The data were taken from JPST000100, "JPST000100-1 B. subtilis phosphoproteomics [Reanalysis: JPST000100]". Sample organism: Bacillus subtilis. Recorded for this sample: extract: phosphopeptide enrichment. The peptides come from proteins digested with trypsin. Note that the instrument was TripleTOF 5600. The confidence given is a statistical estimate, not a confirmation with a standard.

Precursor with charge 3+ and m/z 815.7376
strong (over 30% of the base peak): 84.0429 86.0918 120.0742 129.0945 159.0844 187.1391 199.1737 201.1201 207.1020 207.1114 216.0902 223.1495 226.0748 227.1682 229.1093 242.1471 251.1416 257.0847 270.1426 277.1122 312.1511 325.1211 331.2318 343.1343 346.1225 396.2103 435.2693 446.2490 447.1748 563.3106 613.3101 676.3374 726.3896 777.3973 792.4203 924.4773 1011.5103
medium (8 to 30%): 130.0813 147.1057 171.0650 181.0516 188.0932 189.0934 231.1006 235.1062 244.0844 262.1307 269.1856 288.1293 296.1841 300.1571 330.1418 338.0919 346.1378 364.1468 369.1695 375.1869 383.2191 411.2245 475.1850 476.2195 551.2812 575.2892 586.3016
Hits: {"LIWSSIQSFENESFTTEDLAK": "possible, 60%", "none of these": "possible, 40%"}
Precursor neutral mass: 2444.191 Da
Annotated peaks: 84.0429: imm E-H2O, 201.1201: y2-NH3, 331.2318: y3, 777.3973: y7, 924.4773: y8, 1011.5103: y9